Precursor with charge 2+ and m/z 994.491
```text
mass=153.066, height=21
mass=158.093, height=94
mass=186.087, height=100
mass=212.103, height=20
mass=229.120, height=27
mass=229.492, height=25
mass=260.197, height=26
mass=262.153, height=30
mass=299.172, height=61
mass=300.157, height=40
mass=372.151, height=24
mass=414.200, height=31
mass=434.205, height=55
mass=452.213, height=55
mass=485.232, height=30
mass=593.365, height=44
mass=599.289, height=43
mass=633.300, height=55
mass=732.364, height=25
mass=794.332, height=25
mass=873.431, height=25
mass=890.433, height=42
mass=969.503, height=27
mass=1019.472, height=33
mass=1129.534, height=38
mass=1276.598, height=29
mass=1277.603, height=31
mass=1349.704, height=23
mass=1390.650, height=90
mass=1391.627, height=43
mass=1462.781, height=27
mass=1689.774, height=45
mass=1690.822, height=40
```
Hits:
- NAIDALNFC[Carbamidomethyl]NFDGYILK, probability 0.99
Mods: carbamidomethylation on C9
Molecular formula: C90H134N22O27S
Calculated mass: 1986.9509 Da
Backbone bonds with an ion: 10 of 16
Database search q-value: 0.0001
Neutral mass: 1986.967 Da
What each peak is:
158.093: a2
186.087: b2
229.120: internal ID
260.197: y2
299.172: b3
300.157: internal AID
414.200: b4
485.232: b5
593.365: y5
969.503: y8
1019.472: b9
1129.534: y9
1276.598: y10
1277.603: y10 isotope
1390.650: y11
1689.774: y14

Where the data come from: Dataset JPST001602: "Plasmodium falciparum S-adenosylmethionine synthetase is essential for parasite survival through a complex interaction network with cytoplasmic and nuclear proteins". The proteins underwent trypsin digestion. The spectra were recorded with HCD fragmentation.